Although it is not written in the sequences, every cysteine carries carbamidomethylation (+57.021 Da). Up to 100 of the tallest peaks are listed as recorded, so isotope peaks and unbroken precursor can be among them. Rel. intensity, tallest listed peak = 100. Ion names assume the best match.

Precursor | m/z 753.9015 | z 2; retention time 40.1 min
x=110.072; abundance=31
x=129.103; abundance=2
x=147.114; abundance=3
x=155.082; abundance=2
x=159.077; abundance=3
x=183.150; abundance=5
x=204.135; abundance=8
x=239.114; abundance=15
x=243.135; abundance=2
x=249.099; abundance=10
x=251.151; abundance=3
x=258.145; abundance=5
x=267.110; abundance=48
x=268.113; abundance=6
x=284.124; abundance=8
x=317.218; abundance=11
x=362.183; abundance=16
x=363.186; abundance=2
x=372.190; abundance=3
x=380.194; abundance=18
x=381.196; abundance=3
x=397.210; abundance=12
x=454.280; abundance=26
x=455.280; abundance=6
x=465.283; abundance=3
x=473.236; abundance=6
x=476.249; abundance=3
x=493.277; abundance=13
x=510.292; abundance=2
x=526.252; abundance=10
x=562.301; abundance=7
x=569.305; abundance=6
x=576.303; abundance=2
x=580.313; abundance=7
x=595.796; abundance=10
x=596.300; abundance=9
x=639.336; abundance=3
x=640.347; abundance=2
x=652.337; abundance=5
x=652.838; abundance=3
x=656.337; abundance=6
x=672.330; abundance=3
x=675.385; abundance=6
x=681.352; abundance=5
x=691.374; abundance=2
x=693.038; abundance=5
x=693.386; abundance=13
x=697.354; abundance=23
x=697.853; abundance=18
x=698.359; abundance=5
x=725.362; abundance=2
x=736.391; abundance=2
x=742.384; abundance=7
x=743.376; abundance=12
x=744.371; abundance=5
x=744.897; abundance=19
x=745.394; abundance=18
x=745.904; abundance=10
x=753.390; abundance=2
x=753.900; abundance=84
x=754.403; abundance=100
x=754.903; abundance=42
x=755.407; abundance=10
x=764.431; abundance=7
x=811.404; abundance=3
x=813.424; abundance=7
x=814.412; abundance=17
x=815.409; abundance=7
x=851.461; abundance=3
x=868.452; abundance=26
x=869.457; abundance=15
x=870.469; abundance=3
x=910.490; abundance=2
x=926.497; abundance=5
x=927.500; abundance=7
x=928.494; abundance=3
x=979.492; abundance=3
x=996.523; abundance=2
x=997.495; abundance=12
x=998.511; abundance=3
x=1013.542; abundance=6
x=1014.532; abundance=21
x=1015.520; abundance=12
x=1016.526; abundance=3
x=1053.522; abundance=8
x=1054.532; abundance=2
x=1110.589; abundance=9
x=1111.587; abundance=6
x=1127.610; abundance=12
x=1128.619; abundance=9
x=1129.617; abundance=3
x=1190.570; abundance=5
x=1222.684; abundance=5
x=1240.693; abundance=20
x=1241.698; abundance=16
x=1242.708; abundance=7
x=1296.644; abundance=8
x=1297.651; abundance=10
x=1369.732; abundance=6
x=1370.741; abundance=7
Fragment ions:
110.072  immonium H
129.103  y1-H2O
147.114  y1
159.077  int AS
204.135  y2
239.114  a2
243.135  int EL
249.099  b2-H2O
251.151  int HL
267.110  b2
268.113  b2 iso1
317.218  y3
362.183  b3-H2O
363.186  b3-H2O iso1
372.190  y7²⁺
380.194  b3
381.196  b3 iso1
454.280  y4
455.280  y4 iso1
465.283  a4
493.277  b4
562.301  b5-H2O
569.305  y5
580.313  b5
595.796  b11²⁺
596.300  b11²⁺ iso1
652.337  b12²⁺
652.838  b12²⁺ iso1
656.337  y6
672.330  b13-NH3²⁺
675.385  b6-H2O
693.386  b6
725.362  y7-H2O
743.376  y7
744.897  prec-H2O²⁺
745.394  prec-H2O²⁺ iso1
753.900  prec²⁺
754.403  prec²⁺ iso1
754.903  prec²⁺ iso2
755.407  prec²⁺ iso3
764.431  b7
814.412  y8
815.409  y8 iso1
851.461  b8
927.500  y9
996.523  y10-H2O
997.495  y10-NH3
1014.532  y10
1053.522  b10
1054.532  b10 iso1
1110.589  y11-NH3
1111.587  y11-NH3 iso1
1127.610  y11
1128.619  y11 iso1
1129.617  y11 iso2
1190.570  b11
1222.684  y12-H2O
1240.693  y12
1241.698  y12 iso1
1242.708  y12 iso2
1369.732  y13
1370.741  y13 iso1
Possible identities:
* HELLSLASSN(deam)HLGK (confidence 99%)
Modified residues: deamidation on N10
Elemental formula: C65H107N19O22
Calculated monoisotopic mass: 1505.7838 Da
Precursor mass error: +3.1 ppm
Bonds covered: 13 of 13
Residues whose order the peaks leave open: none

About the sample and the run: Organism: Homo sapiens. Enzyme used for proteolysis: trypsin. Fragmentation was done with HCD.